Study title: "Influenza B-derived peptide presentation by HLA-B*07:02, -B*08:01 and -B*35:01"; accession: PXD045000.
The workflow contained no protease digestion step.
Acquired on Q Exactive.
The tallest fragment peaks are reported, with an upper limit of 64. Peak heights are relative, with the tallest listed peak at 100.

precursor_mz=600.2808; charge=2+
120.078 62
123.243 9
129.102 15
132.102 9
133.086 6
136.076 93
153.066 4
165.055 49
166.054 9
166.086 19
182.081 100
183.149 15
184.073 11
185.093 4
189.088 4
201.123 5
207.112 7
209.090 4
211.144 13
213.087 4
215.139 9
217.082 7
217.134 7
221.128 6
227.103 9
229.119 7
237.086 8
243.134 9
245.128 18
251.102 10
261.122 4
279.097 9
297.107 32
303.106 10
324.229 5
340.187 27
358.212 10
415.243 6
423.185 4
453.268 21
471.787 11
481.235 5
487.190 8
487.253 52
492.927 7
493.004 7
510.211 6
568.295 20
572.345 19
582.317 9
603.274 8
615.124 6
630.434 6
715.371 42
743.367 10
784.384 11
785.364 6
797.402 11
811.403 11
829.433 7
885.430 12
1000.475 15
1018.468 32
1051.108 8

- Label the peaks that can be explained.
  120.078 -> imm F, 136.076 -> imm Y, 182.081 -> y1, 183.149 -> int(PI-CO), 189.088 -> int(ST), 201.123 -> int(ID-CO), 211.144 -> int(PI), 215.139 -> int(IE-CO), 217.082 -> int(TD), 217.134 -> a2, 229.119 -> int(ID), 243.134 -> int(IE), 245.128 -> b2, 279.097 -> y2-H2O, 297.107 -> y2, 340.187 -> int(PIE), 358.212 -> b3, 453.268 -> int(PIEI), 487.253 -> b4, 568.295 -> int(PIEID), 715.371 -> b6, 784.384 -> b7-H2O, 885.430 -> b8-H2O, 1018.468 -> b9

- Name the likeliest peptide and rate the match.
  FPIEIDSTDY 98%